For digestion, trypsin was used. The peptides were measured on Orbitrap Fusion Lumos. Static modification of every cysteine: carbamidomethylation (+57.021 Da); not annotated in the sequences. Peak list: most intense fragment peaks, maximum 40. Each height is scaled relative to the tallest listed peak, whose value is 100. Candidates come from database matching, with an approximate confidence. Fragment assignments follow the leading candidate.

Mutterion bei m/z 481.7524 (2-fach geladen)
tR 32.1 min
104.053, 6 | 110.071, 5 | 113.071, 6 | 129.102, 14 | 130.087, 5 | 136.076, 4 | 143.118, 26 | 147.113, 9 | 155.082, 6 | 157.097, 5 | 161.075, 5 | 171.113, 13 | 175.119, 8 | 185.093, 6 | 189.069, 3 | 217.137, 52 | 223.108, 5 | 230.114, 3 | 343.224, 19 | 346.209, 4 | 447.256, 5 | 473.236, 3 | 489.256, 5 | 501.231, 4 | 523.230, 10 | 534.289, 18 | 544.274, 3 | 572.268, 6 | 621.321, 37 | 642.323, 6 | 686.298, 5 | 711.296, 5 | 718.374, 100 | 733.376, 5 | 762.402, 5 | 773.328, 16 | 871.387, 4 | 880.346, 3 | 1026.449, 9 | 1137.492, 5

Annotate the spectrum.
147.113	y1
346.209	y4
447.256	y5
534.289	y6
621.321	y7
718.374	y8
129.102	y1-H2O
130.087	y1-NH3
217.137	a2
473.236	prec-NH3(2+)
157.097	internal PS-CO
185.093	internal PS
230.114	internal TGA
501.231	internal PSSTGA
104.053	immonium M

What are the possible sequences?
MIPSSTGAAK 99%

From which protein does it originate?
Glyceraldehyde-3-phosphate dehydrogenase (g.32510, A0A1B6ENF3, Cuerna arida), residues 261 to 270; the same sequence is also encoded elsewhere (other genes: 1).